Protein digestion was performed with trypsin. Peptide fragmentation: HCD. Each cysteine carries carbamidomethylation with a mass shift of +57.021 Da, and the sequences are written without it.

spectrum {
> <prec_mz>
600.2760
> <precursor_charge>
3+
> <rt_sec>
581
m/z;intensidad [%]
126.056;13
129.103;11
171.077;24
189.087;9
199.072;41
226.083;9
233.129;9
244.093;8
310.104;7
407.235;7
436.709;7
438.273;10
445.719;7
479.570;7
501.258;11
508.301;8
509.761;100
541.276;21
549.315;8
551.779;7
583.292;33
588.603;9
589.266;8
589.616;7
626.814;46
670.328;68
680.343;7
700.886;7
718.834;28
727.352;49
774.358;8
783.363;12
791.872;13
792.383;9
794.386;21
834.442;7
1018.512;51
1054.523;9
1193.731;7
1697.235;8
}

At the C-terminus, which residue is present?
The residue is lysine (K).

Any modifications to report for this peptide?
No modification to report.

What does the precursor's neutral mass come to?
Subtract 1.00728 from the m/z and multiply the result by 3: 1797.806 Da.

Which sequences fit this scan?
ESENSSFPSHRHQEK
Certainty: very high

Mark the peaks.
129.103,y1-H2O+
189.087,a2+
199.072,b2-H2O+
226.083,internal EN-H2O
244.093,internal EN
509.761,y8++
541.276,y4+
583.292,y9++
626.814,y10++
670.328,y11++
680.343,y5-NH3+
718.834,y12-NH3++
727.352,y12++
783.363,y13-NH3++
791.872,y13++
834.442,y6+
1018.512,y8+